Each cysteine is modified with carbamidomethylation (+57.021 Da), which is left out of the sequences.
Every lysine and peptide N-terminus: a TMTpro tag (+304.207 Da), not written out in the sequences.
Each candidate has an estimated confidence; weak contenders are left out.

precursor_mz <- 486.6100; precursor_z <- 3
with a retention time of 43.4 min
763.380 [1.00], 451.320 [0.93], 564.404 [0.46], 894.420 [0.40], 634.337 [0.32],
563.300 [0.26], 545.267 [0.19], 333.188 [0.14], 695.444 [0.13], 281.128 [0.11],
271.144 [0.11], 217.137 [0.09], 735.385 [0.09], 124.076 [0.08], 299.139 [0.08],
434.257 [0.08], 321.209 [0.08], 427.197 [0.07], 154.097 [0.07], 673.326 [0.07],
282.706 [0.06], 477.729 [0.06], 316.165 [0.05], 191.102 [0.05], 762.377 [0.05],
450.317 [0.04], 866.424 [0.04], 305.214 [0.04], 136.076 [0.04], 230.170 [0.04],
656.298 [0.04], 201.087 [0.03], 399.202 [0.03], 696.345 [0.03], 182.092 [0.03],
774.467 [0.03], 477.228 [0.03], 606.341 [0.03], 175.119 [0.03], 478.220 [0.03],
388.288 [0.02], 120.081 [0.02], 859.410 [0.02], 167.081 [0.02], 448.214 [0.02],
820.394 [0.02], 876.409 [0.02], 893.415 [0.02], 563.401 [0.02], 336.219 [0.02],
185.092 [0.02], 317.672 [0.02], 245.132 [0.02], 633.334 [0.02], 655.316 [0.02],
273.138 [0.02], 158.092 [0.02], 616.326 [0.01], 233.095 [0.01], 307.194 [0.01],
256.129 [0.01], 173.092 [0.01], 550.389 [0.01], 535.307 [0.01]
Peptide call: EEAEMLK (prob. 99%)
Molecular formula: C51[13C]14H110N10[15N]4O20S; Monoisotopic mass: 1456.8093 Da; Explained intensity: 68%; Cleavages seen: 6 of 6; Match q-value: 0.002; Precursor neutral mass: 1456.808 Da; Order not shown by the fragments: none
Peak labels: 763.380: b4; 451.320: y1; 564.404: y2; 894.420: b5; 634.337: b3; 563.300: b2; 695.444: y3; 217.137: ML-CO internal; 735.385: a4; 434.257: b1; 282.706: y2(2+); 866.424: a5; 305.214: intact tag; 201.087: EA internal; 606.341: a3; 876.409: b5-H2O; 245.132: ML internal; 616.326: b3-H2O; 173.092: EA-CO internal; 535.307: a2

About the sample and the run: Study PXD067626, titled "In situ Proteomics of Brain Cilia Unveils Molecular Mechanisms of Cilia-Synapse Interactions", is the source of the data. The sample material stems from Mus musculus. Experimental condition: extract: streptavidin-enriched biotinylated proteins; fraction: fraction 3. Digestion was done with trypsin. Fragmentation method: HCD.